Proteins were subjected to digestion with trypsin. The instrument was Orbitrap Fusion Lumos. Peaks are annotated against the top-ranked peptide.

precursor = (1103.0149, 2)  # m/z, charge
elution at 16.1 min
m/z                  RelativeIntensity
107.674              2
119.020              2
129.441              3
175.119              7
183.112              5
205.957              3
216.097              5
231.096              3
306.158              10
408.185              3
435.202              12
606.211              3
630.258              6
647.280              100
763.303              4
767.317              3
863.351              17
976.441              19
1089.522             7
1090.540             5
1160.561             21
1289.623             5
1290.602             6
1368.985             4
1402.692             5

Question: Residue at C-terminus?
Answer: Arginine (R)

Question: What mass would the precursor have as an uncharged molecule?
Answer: 2204.015 Da. Working: subtract the proton mass 1.00728 from the m/z, then multiply by 2.

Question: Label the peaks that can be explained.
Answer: 647.280: y5 | 1160.561: y10 | 976.441: y8 | 863.351: y7 | 435.202: y3 | 306.158: y2 | 1089.522: y9 | 175.119: y1 | 630.258: y5-NH3 | 216.097: NT internal | 1402.692: y12 | 231.096: TE internal

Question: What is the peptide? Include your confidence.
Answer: EVNTTEELEALITDPDEMR (confidence 0.99)

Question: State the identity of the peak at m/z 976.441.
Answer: At m/z 976.441: y8, corresponding to the last 8 residues (ITDPDEMR), charge 1+.

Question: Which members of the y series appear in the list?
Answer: y1, y2, y3, y5, y7, y8, y9, y10 and y12.

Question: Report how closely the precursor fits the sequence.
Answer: The computed m/z is 1103.0150; the error is therefore -0.1 ppm.